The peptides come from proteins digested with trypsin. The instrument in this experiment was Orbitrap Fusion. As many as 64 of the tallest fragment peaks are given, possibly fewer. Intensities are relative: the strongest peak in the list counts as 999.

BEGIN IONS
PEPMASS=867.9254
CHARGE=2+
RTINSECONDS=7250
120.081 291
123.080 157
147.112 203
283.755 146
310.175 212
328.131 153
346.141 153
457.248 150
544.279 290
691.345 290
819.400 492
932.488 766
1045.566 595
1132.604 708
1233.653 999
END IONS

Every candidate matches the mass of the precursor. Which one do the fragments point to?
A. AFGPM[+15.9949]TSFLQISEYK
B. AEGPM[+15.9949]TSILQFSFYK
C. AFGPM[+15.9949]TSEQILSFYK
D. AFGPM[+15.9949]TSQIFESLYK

Answer: B

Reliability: 0.99
Matched peaks:
y1 +K 147.112
y2 +Y 310.175
y3 +F 457.248
y4 +S 544.279
y5 +F 691.345
y6 +Q 819.400
y7 +L 932.488
y8 +I 1045.566
y9 +S 1132.604
y10 +T 1233.653
int(PM[+15.9949]T-H2O) 328.131
int(PM[+15.9949]T) 346.141
imm F 120.081